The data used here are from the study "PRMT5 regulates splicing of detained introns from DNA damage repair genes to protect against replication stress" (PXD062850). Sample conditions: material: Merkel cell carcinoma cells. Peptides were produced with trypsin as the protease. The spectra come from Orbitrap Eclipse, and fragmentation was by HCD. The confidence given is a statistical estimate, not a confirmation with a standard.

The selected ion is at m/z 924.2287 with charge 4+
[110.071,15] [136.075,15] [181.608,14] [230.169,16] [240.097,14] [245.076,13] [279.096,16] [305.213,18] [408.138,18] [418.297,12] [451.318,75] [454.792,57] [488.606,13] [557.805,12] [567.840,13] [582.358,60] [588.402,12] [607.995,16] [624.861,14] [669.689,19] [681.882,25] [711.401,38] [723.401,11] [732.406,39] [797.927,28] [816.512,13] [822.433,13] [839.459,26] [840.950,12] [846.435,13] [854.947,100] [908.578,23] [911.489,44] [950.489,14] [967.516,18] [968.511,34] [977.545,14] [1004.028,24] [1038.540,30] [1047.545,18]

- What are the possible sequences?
  1) [+304.2071]-NGK[+304.2071]PENNTMNINASIYDEIQQEMK[+304.2071]	almost certain

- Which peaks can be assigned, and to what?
  y1+ at 451.318 | y2+ at 582.358 | y3+ at 711.401 | y4+ at 839.459 | y5+ at 967.516 | b3+ at 908.578 | b3++ at 454.792 | b5++ at 567.840 | b6++ at 624.861 | b7++ at 681.882 | b8++ at 732.406 | b9++ at 797.927 | b10++ at 854.947 | b11++ at 911.489 | b12++ at 968.511 | b13++ at 1004.028 | b14++ at 1047.545 | y4-NH3+ at 822.433 | y5-NH3+ at 950.489 | b8-H2O++ at 723.401 | b10-NH3++ at 846.435 | b14-H2O++ at 1038.540 | DE internal at 245.076 | YD internal at 279.096 | YDE internal at 408.138 | imm. Y at 136.075 | whole tag at 305.213

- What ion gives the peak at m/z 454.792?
  m/z 454.792 is assigned as b3++, that is, the first 3 residues (NGK), charge 2+.

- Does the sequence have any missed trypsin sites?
  The peptide contains none.